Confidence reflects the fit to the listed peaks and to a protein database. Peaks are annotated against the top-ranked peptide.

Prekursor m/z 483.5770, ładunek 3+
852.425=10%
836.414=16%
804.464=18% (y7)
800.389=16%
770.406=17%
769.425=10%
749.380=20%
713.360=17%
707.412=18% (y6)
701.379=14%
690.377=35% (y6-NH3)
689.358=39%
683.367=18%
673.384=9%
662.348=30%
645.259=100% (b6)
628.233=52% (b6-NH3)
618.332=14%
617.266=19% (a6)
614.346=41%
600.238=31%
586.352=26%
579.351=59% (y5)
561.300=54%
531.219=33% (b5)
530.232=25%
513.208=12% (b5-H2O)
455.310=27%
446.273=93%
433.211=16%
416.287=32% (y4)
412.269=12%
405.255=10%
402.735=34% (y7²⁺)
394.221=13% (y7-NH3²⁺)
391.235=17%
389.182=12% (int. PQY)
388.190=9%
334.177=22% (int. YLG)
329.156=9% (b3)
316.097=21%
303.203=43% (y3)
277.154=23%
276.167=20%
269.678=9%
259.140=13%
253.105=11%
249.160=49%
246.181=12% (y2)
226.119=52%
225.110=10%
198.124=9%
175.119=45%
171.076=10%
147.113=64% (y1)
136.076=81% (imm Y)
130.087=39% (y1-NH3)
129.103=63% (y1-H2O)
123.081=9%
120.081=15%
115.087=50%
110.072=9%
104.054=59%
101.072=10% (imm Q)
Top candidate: N(deam)GRDSNPQYLGVK
Certainty: strong
PTMs: deamidation on N1; Formula: C61H97N19O22; Calculated mass: 1447.7056 Da; Protein: Large ribosomal subunit protein bL27 (rpmA, A0A0K2G8Y6); Observed mass: 1447.709 Da; Stretches of unproven order: N1-R3, D4-S5

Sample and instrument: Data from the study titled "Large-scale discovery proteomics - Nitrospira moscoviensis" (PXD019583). Species of origin: Nitrospira moscoviensis. The sample: strain: M-1; genome: NZ_CP011801.1; material: cells; medium: NOB mineral salts medium with nitrite; setting: membrane bioreactor, steady state; extract: membrane protein fraction (DDM solubilised). The protein sample was treated with trypsin for digestion. Instrument for these spectra: Q Exactive.